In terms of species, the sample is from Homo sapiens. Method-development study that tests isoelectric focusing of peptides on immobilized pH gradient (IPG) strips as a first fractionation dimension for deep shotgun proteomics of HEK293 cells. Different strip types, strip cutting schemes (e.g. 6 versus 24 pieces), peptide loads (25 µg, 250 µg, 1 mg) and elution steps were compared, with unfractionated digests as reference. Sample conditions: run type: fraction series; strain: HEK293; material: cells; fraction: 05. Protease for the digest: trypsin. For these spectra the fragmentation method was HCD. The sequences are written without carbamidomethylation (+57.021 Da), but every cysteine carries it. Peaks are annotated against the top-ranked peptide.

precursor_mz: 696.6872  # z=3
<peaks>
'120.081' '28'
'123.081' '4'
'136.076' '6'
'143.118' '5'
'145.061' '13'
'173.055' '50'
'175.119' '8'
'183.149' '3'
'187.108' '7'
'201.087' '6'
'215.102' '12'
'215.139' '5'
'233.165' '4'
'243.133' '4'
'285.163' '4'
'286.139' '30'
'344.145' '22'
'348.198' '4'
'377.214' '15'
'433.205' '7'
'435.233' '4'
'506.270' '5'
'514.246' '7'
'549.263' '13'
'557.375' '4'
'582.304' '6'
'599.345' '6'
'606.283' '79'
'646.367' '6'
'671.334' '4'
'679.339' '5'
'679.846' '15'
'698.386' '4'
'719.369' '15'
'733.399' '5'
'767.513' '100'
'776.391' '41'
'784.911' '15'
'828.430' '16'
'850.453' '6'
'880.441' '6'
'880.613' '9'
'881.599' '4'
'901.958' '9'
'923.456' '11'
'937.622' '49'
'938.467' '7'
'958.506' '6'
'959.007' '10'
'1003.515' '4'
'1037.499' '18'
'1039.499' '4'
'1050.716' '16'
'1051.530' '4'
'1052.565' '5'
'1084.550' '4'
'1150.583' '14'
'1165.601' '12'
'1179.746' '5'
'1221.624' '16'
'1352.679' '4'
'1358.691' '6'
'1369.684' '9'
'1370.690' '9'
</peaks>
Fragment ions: y6 606.283, b1 173.055, y8 776.391, b2 286.139, F immonium 120.081, y10 1037.499, y16++ 828.430, y12 1221.624, y15++ 784.911, y7 719.369, y13++ 679.846, y3 377.214, y11 1150.583, y5 549.263, a1 145.061, b10 1165.601, y9 923.456, y18++ isotope 959.007, b12 isotope 1370.690, b12 1369.684, y17++ 901.958, y1 175.119, b3 433.205, b8 938.467, y13 1358.691, int. PLHALN 646.367, y18++ 958.506, b12-NH3 1352.679, y13-NH3++ 671.334, int. SPLH 435.233
Best candidate: [Carbamyl]-ELFSPLHALNFGIGGDTTR, 99%
Explained intensity: 59% | Bonds covered: 15 of 18 | Stretches of unproven order: P5-L6, G15-D16